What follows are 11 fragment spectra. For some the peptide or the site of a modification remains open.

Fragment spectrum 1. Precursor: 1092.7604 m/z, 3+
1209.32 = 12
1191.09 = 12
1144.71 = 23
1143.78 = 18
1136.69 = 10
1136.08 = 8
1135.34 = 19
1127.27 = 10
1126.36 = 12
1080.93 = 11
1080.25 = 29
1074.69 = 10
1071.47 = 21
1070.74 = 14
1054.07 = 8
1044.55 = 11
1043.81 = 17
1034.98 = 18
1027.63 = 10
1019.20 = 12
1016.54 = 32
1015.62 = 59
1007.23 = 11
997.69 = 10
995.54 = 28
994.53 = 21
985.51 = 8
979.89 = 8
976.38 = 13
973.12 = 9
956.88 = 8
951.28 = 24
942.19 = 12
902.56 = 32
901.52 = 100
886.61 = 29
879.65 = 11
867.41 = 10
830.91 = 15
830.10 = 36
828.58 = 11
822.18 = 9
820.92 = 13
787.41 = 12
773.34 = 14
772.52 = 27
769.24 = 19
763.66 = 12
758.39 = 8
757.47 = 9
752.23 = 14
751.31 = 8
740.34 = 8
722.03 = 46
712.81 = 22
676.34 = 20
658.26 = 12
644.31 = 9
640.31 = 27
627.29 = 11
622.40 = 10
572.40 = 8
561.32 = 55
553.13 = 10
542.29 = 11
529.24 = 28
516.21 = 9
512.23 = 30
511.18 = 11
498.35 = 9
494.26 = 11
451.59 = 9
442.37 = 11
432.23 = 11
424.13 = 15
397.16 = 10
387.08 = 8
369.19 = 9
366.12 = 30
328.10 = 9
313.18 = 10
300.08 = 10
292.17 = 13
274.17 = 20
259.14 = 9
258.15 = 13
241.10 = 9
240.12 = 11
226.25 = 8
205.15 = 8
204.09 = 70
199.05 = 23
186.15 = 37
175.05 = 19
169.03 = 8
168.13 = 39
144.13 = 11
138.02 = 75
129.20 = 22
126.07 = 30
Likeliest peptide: unknown

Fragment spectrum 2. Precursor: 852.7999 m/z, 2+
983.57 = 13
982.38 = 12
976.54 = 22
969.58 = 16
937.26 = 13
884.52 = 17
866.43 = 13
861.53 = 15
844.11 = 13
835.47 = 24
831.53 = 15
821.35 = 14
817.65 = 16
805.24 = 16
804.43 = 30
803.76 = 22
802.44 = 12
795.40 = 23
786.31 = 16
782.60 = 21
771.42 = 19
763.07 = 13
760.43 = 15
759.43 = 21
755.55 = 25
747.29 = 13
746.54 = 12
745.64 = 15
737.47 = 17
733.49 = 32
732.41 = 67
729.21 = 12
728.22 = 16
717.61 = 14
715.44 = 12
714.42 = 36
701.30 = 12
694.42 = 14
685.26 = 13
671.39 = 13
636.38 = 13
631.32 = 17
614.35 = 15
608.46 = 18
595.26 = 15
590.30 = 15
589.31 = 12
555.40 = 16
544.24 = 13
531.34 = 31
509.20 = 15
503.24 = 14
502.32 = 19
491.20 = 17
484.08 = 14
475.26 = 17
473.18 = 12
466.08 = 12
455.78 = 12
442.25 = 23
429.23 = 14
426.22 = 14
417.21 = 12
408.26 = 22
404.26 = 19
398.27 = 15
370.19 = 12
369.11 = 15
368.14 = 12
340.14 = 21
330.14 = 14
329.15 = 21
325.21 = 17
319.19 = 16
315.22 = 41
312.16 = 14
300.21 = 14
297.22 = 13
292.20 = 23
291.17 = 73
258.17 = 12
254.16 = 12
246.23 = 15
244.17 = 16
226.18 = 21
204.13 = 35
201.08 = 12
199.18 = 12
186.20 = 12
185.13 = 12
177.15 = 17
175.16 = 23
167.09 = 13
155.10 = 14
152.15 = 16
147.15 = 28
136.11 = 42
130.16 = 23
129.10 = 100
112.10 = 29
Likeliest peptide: S[+79.9663]DDSDEDEPC[+57.0215]AISGK - 70%; else SDDS[+79.9663]DEDEPC[+57.0215]AISGK - 25%
Positional isomers that this scan does not fully resolve.
Protein match: Rho GTPase-activating protein 7 (DLC1, Q96QB1)
Position in protein: 523-537
Protein's organism: Homo sapiens
Ion assignments for the first candidate: 129.10: y1-H2O | 147.15: y1 | 185.13: b2-H3PO4 | 204.13: y2 | 291.17: y3 | 404.26: y4 | 475.26: y5 | 729.21: b6 | 732.41: y7 | 733.49: y7 iso1 | 861.53: y8 | 976.54: y9

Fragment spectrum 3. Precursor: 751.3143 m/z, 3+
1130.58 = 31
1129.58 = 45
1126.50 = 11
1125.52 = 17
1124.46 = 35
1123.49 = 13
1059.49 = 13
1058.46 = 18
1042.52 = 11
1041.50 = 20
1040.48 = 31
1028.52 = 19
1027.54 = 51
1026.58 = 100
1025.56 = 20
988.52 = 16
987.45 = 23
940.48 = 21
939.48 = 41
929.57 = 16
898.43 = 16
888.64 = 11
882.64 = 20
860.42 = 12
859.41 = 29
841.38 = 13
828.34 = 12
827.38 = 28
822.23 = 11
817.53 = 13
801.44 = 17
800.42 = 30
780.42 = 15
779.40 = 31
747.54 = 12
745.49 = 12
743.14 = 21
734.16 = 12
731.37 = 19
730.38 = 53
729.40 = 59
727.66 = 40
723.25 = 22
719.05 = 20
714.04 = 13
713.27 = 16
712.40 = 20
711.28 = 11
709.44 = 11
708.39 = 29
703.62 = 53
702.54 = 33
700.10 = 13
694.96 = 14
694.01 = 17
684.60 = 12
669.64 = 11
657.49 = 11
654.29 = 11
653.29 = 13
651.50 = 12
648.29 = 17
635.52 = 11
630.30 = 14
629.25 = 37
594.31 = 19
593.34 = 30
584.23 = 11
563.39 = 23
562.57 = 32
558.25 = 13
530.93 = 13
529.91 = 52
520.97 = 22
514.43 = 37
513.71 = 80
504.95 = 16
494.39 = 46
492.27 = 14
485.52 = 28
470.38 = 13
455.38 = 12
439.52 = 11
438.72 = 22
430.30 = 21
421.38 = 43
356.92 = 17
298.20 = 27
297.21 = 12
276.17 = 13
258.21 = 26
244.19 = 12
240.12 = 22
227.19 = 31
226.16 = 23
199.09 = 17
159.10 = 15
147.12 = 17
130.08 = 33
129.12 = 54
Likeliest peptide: TRKS[+79.9663]PSSDSWTC[+57.0215]ADTSTER - 60%; else TRKSPSSDS[+79.9663]WTC[+57.0215]ADTSTER - 25%; else T[+79.9663]RKSPSSDSWTC[+57.0215]ADTSTER - 5%; else TRKSPSS[+79.9663]DSWTC[+57.0215]ADTSTER - 5%
Positional isomers that this scan does not fully resolve.
Protein match: ADP-ribosylation factor GTPase-activating protein 1 (ARFGAP1, Q8N6T3)
Position in protein: 340-358
Protein's organism: Homo sapiens
Ion assignments for the first candidate: 159.10: imm. W | 258.21: b2 | 421.38: b8-H3PO4²⁺ | 455.38: b4-H3PO4 | 470.38: b8²⁺ or y8²⁺ | 492.27: y4 | 513.71: b9²⁺ | 520.97: y9²⁺ | 593.34: y5 | 657.49: y11²⁺ or b11²⁺ | 708.39: y6 | 709.44: y6 iso1 | 719.05: parent-H3PO4³⁺ | 745.49: parent-H2O³⁺ | 779.40: y7 | 780.42: y7 iso1 | 841.38: b8-H3PO4 or y15-H2O²⁺ | 939.48: y8 or b8 | 1026.58: b9 | 1027.54: b9 iso1 | 1040.48: y9 | 1041.50: y9 iso1

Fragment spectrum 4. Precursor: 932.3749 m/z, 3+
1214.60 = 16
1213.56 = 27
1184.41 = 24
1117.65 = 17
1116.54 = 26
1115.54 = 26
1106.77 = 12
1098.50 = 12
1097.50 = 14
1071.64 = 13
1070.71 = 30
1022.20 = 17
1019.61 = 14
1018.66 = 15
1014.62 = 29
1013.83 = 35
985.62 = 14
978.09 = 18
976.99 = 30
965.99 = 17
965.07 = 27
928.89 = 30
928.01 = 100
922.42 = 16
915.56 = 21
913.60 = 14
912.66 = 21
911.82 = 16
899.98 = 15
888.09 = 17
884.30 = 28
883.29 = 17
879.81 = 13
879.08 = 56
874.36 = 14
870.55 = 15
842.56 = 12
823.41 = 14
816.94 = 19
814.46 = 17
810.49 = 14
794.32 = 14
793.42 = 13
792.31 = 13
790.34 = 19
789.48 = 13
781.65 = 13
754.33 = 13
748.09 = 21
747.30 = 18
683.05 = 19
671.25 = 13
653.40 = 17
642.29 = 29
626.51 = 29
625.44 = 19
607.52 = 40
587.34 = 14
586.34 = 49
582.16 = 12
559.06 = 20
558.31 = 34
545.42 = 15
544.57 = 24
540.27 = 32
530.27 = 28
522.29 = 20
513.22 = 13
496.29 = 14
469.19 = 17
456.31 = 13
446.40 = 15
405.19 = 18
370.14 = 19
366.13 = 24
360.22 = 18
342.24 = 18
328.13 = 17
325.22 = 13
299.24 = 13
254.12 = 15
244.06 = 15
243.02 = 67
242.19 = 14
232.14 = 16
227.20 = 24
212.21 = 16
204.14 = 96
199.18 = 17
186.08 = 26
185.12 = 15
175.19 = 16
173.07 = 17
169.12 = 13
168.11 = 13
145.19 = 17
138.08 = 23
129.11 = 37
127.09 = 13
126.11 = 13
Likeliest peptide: ATGSAGLLGDPEC[+57.0215]EGS[+79.9663]PPEHS[+79.9663]PEQGR - 99%
Intensity explained: 26%
Protein match: Brefeldin A-inhibited guanine nucleotide-exchange protein 3 (ARFGEF3, Q5TH69)
Position in protein: 1046-1071
Protein's organism: Homo sapiens
Ion assignments: 145.19: a2 | 173.07: b2 | 175.19: y1 | 232.14: y2 | 342.24: y3-H2O | 360.22: y3 | 540.27: b7-H2O | 558.31: b7 | 586.34: y5 | 587.34: y5 iso1 | 607.52: y10²⁺ | 653.40: b8-H2O | 792.31: y7-H3PO4 or b16²⁺ | 899.98: parent-H3PO4³⁺ | 928.01: y16-H3PO4²⁺ or y15²⁺ | 976.99: y16²⁺ | 1013.83: y18-H3PO4²⁺ | 1022.20: b20²⁺ | 1115.54: y10-H3PO4 | 1213.56: y10 | 1214.60: y10 iso1

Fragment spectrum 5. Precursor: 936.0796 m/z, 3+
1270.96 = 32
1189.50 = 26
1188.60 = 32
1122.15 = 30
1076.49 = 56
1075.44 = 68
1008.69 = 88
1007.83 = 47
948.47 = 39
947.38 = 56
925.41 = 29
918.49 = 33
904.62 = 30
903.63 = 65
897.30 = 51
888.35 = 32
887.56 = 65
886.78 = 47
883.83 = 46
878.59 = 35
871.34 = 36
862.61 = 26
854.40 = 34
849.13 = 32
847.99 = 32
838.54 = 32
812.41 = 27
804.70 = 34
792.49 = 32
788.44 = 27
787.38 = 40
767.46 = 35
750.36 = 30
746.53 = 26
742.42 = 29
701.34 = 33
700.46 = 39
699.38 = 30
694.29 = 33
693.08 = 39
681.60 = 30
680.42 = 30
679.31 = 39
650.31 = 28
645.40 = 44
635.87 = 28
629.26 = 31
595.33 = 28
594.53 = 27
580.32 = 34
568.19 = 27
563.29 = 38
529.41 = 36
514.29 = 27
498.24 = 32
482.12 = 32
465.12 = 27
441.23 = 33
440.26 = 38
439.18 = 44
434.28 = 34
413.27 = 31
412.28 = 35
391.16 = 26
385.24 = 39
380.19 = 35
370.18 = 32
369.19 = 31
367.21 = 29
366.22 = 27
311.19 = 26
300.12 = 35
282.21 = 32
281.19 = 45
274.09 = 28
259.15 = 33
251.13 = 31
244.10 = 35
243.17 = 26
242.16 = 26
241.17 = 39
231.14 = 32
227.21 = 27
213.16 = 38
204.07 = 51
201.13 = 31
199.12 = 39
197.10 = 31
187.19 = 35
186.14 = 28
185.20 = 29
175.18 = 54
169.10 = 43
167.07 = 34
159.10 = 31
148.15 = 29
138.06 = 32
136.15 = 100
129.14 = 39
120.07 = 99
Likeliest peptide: VPS[+79.9663]SLDIFTAYNETLQC[+57.0215]SHEC[+57.0215]VR - 55%; else VPSS[+79.9663]LDIFTAYNETLQC[+57.0215]SHEC[+57.0215]VR - 40%
Positional isomers that this scan does not fully resolve.
Protein match: Adherens junction-associated protein 1 (AJAP1, Q9UKB5)
Position in protein: 340-362
Protein's organism: Homo sapiens
Ion assignments for the first candidate: 120.07: imm. F | 136.15: imm. Y | 169.10: a2 | 175.18: y1 | 197.10: b2 | 274.09: y2 | 434.28: y3 | 563.29: y4 | 679.31: b6 | 700.46: y5 | 750.36: b13-H2O²⁺ | 787.38: y6 | 883.83: y14²⁺ | 903.63: parent-H3PO4³⁺ | 925.41: y15-H2O²⁺ | 947.38: y7 | 948.47: y7 iso1 | 1007.83: y16²⁺ | 1075.44: y8 | 1076.49: y8 iso1 | 1122.15: y18²⁺ | 1188.60: y9 | 1189.50: y9 iso1

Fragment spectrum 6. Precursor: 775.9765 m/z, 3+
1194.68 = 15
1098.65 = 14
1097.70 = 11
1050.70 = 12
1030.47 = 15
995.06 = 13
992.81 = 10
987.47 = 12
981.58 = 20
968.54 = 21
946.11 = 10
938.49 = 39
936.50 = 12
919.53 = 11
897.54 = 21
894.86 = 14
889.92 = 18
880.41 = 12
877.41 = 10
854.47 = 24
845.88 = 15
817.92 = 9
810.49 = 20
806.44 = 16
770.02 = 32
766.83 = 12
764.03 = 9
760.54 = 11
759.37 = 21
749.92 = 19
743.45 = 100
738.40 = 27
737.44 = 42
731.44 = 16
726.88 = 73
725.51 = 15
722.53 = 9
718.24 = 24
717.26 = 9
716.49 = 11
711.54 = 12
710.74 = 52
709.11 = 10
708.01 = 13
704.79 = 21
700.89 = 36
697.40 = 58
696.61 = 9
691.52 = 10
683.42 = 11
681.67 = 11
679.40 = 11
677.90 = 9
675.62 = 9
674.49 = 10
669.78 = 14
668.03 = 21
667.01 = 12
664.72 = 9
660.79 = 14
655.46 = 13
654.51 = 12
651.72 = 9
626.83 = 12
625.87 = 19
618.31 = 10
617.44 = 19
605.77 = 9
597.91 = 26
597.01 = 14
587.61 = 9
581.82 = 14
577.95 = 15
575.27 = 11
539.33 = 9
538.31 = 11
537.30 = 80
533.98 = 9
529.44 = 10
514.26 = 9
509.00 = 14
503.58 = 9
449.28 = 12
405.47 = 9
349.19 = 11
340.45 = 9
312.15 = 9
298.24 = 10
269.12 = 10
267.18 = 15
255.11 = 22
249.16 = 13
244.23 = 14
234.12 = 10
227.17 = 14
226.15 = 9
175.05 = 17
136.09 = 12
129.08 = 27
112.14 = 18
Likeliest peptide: AGGS[+79.9663]PASYHGS[+79.9663]PEASLC[+57.0215]PQHR - 65%; else AGGS[+79.9663]PAS[+79.9663]YHGSPEASLC[+57.0215]PQHR - 30%
Positional isomers that this scan does not fully resolve.
Protein match: Epsin-2 (EPN2, O95208)
Position in protein: 189-209
Protein's organism: Homo sapiens
Ion assignments for the first candidate: 129.08: b2 | 136.09: imm. Y | 312.15: y2 | 537.30: y4 | 538.31: y4 iso1 | 597.91: y10²⁺ | 679.40: y5-H2O | 697.40: y5 | 700.89: y12-H2O²⁺ or y19-H3PO4³⁺ | 743.45: parent-H3PO4³⁺ | 770.02: parent-H2O³⁺ | 810.49: y6 | 880.41: a9 or y7-NH3 | 897.54: y7 | 938.49: y17-H3PO4²⁺ or y16²⁺ | 968.54: y8 | 987.47: y17²⁺ | 1097.70: y9 | 1194.68: y10

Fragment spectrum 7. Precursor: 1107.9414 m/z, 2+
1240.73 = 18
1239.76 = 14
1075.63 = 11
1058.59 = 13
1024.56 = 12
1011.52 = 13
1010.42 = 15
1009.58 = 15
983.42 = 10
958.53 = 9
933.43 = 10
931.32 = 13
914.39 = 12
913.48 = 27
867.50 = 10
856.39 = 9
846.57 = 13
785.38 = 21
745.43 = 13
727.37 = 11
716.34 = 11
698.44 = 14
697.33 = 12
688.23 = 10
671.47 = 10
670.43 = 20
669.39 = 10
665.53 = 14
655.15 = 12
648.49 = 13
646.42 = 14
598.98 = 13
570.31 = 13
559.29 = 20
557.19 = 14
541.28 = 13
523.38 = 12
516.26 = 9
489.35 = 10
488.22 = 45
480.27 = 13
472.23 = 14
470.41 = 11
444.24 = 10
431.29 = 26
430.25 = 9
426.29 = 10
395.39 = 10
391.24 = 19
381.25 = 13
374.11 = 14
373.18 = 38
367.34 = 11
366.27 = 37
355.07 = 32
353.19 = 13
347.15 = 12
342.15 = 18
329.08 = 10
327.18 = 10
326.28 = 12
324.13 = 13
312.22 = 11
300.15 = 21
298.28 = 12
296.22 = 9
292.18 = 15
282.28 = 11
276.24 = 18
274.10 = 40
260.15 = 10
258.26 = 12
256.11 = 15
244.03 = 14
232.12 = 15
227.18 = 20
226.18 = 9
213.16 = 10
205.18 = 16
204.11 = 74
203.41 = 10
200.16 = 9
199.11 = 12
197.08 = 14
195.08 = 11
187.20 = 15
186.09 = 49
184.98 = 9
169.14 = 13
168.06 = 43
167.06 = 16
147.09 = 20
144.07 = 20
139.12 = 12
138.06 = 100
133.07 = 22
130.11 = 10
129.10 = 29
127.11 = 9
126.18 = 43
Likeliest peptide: ETC[+57.0215]VSGEDPTQGADLS[+79.9663]PDEK - 98%
Intensity explained: 23%
Protein match: A-kinase anchor protein 12 (AKAP12, Q02952)
Position in protein: 468-487
Protein's organism: Homo sapiens
Ion assignments: 129.10: y1-H2O | 147.09: y1 | 213.16: b2-H2O | 276.24: y2 | 373.18: b3-H2O | 391.24: b3 or y3 | 472.23: b4-H2O | 488.22: y4 | 489.35: y4 iso1 | 557.19: y5-H3PO4 | 559.29: b5-H2O | 655.15: y5 | 670.43: y6-H3PO4 | 671.47: y6-H3PO4 iso1 | 745.43: b7-H2O | 785.38: y7-H3PO4 | 856.39: y8-H3PO4 | 913.48: y9-H3PO4 | 914.39: y9-H3PO4 iso1 | 1239.76: y12-H3PO4 | 1240.73: y11

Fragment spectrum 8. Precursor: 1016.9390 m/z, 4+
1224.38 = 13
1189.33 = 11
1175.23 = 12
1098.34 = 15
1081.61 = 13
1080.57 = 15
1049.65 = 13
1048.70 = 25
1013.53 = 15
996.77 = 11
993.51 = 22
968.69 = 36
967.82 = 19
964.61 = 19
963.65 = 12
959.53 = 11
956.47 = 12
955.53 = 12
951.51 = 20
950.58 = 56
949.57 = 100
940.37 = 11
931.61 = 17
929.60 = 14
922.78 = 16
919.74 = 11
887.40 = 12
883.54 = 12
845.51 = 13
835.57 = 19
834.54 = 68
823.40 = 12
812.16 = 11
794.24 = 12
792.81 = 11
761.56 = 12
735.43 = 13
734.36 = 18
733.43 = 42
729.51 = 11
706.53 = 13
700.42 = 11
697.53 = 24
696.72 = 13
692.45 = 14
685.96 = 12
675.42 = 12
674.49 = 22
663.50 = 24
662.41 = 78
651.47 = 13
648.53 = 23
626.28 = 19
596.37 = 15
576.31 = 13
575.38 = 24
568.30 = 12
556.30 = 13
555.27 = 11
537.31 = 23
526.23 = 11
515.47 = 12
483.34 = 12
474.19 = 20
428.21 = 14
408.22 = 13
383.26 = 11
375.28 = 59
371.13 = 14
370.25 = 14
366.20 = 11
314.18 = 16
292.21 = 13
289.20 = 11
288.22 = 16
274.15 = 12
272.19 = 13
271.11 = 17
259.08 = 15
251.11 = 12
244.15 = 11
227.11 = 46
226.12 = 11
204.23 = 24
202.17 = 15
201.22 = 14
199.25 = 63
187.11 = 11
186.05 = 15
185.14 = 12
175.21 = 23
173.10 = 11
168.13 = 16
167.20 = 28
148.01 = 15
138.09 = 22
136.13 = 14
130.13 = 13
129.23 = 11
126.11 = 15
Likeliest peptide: LLSNSVDAEC[+57.0215]EGGST[+79.9663]PRPPEDALSGDS[+79.9663]DVDTASTVSLR - 25%; else LLSNSVDAEC[+57.0215]EGGST[+79.9663]PRPPEDALS[+79.9663]GDSDVDTASTVSLR - 20%; else LLSNSVDAEC[+57.0215]EGGSTPRPPEDALS[+79.9663]GDS[+79.9663]DVDTASTVSLR - 15%; else LLSNSVDAEC[+57.0215]EGGS[+79.9663]TPRPPEDALSGDS[+79.9663]DVDTASTVSLR - 10%
Positional isomers that this scan does not fully resolve.
Ion assignments for the first candidate: 175.21: y1 | 199.25: a2 | 227.11: b2 | 288.22: y2 | 314.18: b3 | 375.28: y3 | 428.21: b4 | 575.38: y5 | 596.37: b6-H2O | 662.41: y6 | 663.50: y6 iso1 | 729.51: b7 | 733.43: y7 | 734.36: y7 iso1 | 834.54: y8 | 835.57: y8 iso1 | 949.57: y9 | 950.58: y9 iso1

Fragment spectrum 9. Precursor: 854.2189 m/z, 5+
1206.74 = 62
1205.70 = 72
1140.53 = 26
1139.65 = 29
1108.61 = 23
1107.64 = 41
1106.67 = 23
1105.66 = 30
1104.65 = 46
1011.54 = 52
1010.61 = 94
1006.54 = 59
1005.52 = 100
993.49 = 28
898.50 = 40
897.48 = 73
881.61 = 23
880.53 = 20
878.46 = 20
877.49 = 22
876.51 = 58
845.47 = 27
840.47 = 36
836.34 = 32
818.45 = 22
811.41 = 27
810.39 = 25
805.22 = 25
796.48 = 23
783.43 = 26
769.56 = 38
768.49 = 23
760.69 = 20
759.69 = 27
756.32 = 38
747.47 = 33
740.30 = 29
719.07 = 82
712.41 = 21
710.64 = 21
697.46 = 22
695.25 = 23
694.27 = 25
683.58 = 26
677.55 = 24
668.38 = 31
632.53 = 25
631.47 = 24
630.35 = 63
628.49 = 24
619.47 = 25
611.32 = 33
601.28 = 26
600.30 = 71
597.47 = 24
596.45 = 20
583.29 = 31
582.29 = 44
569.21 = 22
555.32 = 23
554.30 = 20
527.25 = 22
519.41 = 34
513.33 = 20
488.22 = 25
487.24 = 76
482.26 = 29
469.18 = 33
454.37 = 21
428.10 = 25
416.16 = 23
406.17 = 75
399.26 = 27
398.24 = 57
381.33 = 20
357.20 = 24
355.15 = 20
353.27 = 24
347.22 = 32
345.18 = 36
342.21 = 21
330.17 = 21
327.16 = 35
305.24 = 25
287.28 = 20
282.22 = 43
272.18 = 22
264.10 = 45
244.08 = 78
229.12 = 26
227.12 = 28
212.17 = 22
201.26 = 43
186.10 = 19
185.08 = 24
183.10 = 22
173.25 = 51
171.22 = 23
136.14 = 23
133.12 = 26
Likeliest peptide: unknown

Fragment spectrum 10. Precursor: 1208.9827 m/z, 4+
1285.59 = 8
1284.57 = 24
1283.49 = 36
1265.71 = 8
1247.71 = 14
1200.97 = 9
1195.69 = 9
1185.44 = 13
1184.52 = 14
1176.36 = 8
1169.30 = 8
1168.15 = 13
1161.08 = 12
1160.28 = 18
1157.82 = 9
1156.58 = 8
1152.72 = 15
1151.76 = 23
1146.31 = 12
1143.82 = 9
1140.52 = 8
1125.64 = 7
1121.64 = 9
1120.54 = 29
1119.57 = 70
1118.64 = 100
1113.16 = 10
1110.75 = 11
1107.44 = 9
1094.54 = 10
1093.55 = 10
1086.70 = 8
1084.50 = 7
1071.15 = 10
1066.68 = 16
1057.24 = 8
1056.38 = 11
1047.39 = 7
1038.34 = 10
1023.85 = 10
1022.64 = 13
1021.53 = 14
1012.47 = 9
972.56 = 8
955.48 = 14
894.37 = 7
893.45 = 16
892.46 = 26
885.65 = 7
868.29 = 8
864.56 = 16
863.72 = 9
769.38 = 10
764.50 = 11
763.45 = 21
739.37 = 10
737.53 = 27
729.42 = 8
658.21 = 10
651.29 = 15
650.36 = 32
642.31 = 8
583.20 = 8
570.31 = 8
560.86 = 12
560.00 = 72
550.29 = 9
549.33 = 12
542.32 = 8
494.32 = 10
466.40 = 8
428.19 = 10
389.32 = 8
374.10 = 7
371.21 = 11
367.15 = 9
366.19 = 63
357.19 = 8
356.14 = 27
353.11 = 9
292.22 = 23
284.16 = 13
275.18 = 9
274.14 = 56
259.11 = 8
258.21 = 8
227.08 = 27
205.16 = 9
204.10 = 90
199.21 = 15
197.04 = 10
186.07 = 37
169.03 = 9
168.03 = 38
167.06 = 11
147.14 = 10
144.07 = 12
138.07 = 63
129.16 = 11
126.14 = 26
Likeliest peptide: no reliable match

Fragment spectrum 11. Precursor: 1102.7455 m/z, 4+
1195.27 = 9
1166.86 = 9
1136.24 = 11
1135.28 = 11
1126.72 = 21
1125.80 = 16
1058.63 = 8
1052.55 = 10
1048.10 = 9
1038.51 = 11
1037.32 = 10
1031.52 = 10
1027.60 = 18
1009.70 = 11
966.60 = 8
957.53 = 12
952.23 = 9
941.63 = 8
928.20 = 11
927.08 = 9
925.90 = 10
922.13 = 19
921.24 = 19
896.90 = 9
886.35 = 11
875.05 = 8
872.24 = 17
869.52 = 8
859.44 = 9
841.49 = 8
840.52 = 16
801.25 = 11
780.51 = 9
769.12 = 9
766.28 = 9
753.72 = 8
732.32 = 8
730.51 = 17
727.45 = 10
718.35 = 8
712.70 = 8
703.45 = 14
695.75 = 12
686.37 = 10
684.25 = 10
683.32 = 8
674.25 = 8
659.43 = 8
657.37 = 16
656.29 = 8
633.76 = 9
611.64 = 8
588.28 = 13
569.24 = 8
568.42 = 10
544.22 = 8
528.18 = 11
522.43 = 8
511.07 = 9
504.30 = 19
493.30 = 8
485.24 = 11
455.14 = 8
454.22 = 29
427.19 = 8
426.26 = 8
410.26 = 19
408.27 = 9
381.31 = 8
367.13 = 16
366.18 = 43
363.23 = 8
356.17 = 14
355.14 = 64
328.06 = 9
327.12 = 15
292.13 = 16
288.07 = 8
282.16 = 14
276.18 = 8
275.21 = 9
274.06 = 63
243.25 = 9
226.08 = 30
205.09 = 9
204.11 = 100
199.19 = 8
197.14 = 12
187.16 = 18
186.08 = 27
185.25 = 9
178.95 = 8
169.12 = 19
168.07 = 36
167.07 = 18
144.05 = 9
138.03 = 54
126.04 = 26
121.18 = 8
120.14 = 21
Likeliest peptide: not identified

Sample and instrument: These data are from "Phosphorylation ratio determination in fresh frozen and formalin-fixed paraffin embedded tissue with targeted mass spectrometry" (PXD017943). Organism(s): Homo sapiens. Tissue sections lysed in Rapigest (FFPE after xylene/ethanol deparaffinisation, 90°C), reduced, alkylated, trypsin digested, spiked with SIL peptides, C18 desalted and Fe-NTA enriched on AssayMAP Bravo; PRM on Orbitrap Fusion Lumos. Tandem mass spectra were obtained on Orbitrap Fusion Lumos. MS2 resolution: low (0.5 m/z tolerance).